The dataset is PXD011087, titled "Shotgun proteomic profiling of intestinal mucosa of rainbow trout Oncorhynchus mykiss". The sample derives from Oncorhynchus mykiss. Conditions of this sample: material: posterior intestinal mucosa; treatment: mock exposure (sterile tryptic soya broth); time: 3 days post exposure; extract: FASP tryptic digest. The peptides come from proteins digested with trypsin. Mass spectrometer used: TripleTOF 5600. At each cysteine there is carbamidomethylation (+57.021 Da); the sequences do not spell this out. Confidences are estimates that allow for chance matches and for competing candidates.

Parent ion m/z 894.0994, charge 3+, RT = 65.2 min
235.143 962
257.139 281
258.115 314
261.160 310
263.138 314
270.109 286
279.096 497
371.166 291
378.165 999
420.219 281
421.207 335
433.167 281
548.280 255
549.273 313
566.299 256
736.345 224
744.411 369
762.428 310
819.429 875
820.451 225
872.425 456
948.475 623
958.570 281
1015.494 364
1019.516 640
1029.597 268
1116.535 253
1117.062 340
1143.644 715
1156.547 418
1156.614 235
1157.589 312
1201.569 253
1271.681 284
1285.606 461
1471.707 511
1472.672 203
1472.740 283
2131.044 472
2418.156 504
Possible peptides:
1. VYDATTSSLTVAWEHAEGPVQQYK (confident)
PTMs: none
Monoisotopic mass: 2679.2817 Da
Precursor error: -2.0 ppm
Share of listed intensity explained: 58%
Bonds covered: 12 of 23
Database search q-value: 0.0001
Precursor neutral mass: 2679.276 Da
Stretches of unproven order: V1-Y2, S7-A12, E14-H15, P19-V20, Q21-K24
Peaks accounted for:
378.165 b3
235.143 a2
819.429 y7
1019.516 y9
948.475 y8
1471.707 y12
2418.156 y22
279.096 internal YD
2131.044 y19
1285.606 y11
1015.494 y18²⁺
421.207 y3-NH3
263.138 b2
549.273 y4-NH3
762.428 y6
566.299 y4
548.280 y4-H2O
1116.535 y20²⁺
736.345 y12²⁺